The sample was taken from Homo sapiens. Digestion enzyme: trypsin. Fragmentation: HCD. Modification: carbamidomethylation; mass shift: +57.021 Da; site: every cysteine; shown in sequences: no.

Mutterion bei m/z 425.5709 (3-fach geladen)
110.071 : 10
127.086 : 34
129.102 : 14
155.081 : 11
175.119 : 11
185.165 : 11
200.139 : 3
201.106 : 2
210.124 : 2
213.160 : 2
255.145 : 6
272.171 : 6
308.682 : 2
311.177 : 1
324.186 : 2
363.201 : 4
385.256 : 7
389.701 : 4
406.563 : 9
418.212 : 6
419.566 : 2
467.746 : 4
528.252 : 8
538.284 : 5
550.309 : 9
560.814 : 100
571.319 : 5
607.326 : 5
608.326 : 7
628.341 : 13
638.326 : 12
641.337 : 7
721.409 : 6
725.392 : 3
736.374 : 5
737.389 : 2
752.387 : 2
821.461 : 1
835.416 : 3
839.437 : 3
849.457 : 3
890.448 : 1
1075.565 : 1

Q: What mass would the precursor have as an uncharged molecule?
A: (m/z − 1.00728) × 3 = 1273.691 Da.

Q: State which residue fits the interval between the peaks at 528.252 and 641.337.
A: The step is 113.085; leucine or isoleucine (L/I) has residue mass 113.084 and matches it.

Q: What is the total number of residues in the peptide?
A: 11 residues.

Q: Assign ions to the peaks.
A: 110.071 (imm H) | 175.119 (y1+) | 200.139 (a2+) | 210.124 (b2-H2O+) | 308.682 (b6-H2O++) | 389.701 (y6++) | 418.212 (y7++) | 419.566 (precursor-H2O+++) | 467.746 (y8++) | 528.252 (y4+) | 641.337 (y5+) | 835.416 (y7+)

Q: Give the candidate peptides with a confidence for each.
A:
1) QVLVGHLTHDR (99%)

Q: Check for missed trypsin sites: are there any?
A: None present.

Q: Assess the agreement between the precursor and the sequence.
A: The error is +1.4 ppm, given a calculated m/z of 425.5703.